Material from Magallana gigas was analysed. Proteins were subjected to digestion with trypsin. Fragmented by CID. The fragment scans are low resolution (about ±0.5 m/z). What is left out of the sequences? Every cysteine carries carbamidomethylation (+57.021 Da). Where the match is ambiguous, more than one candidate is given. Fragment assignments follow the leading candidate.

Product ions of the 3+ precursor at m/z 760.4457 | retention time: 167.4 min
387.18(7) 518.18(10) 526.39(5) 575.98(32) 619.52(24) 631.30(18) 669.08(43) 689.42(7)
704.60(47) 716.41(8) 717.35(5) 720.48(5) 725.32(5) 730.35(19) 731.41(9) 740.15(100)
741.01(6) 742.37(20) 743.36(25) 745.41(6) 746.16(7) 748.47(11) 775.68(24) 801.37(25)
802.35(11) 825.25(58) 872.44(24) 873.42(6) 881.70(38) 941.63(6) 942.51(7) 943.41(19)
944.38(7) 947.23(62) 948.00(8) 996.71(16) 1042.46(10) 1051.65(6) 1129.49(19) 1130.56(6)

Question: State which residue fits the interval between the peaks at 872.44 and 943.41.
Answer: Peak-to-peak difference 70.97; matches alanine (A), residue mass 71.04.

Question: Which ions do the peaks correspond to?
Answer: 1051.65 -> y9, 526.39 -> y9^2, 575.98 -> y10^2, 619.52 -> y11^2, 669.08 -> y12^2, 704.60 -> y13^2, 740.15 -> y14^2, 775.68 -> y15^2, 825.25 -> y16^2, 881.70 -> y17^2, 947.23 -> y18^2, 996.71 -> y19^2, 387.18 -> b4, 518.18 -> b5, 631.30 -> b6, 730.35 -> b7, 801.37 -> b8, 872.44 -> b9, 943.41 -> b10, 1042.46 -> b11, 1129.49 -> b12, 942.51 -> b19^2, 731.41 -> b7+i, 802.35 -> b8+i, 873.42 -> b9+i, 944.38 -> b10+i, 1130.56 -> b12+i

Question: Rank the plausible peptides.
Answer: (+42.01)-SSAVMIVAAAVSVPFIAILLHK, 99%

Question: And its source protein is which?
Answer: Glycosyltransferase 2-like domain-containing protein (A0A8W8LL96), residues 2 to 23.

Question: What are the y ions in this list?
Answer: y9, y10, y11, y12, y13, y14, y15, y16, y17, y18 and y19.

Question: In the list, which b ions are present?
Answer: b4, b5, b6, b7, b8, b9, b10, b11, b12 and b19.

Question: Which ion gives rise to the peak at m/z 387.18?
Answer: The ion observed at m/z 387.18 is b4. It represents the first 4 residues (SSAV), charge 1+.